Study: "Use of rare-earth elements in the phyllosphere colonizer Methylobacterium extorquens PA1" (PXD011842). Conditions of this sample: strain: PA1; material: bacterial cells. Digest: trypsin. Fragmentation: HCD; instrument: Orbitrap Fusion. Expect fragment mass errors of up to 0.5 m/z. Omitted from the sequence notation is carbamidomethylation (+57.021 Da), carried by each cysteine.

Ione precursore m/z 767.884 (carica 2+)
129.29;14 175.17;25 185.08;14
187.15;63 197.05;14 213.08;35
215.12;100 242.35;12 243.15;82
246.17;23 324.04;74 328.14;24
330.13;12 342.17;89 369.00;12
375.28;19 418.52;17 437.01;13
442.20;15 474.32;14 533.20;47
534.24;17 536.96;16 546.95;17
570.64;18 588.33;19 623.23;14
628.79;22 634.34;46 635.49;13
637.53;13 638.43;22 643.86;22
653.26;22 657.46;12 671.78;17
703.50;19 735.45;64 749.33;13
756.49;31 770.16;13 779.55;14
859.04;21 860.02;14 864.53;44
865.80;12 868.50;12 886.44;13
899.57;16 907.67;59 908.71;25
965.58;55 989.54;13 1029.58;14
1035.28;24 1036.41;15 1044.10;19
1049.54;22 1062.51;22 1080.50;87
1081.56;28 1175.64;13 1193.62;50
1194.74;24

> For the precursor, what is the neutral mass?
1533.753 Da, i.e. (m/z − 1.00728) × 2.

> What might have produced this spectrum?
EIVLDTETTGTEAR (firm)

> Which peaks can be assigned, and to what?
215.12 = a2; 342.17 = b3; 1080.50 = y10; 243.15 = b2; 735.45 = y7; 965.58 = y9; 1193.62 = y11; 533.20 = y5; 634.34 = y6; 864.53 = y8; 1081.56 = y10 13C; 175.17 = y1; 1194.74 = y11 13C; 246.17 = y2; 1062.51 = y10-H2O; 703.50 = y13++; 375.28 = y3; 534.24 = y5 13C; 635.49 = y6 13C